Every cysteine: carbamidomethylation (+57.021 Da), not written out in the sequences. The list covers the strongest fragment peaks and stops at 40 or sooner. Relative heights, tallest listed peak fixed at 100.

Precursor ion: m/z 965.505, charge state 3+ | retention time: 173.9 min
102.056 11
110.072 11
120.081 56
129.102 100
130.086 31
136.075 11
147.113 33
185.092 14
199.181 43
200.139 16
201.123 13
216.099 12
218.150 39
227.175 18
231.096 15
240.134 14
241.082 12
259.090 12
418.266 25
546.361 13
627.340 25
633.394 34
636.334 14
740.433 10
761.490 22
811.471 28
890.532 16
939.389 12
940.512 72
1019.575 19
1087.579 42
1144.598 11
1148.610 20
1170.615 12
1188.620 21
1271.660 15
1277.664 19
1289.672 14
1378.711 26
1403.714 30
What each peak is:
- 147.113: y1+ +K
- 218.150: y2+ +A
- 418.266: y4+ +SL
- 546.361: y5+ +K
- 633.394: y6+ +S
- 761.490: y7+ +K
- 890.532: y8+ +E
- 1019.575: y9+ +E
- 1148.610: y10+ +E
- 1277.664: y11+ +E
- 1378.711: y12+ +T
- 227.175: b2+ +LL
- 627.340: b5+ +EDR
- 740.433: b6+ +I
- 811.471: b7+ +A
- 940.512: b8+ +E
- 1087.579: b9+ +F
- 1188.620: b10+ +T
- 1289.672: b11+ +T
- 1403.714: b12+ +N
- 129.102: y1-H2O+
- 130.086: y1-NH3+
- 200.139: y2-H2O+
- 201.123: y2-NH3+
- 1170.615: b10-H2O+
- 1271.660: b11-H2O+
- 636.334: b11-H2O++
- 199.181: a2+
- 216.099: int TN
- 231.096: int TE
- 241.082: int EE-H2O
- 259.090: int EE
- 102.056: imm. E
- 120.081: imm. F
Hits:
1) LLEDRIAEFTTNLTEEEEKSKSLAK [0.99]
PTMs: none
Molecular formula: C125H208N32O46
Bond coverage: 20 of 24
Protein match: Myosin-9 (MYH9, P35579)
Location: 996-1020
Protein's organism: Homo sapiens
Stretches of unproven order: E3-R5, S22-L23

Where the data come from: Source organism: Homo sapiens. Sample details: material: peripheral blood mononuclear cells; treatment: inflammatory stimulation; extract: cytoplasmic protein fraction; method: Q Exactive, shotgun LC-MS/MS. Digestion protease: trypsin. Fragmentation mode: HCD.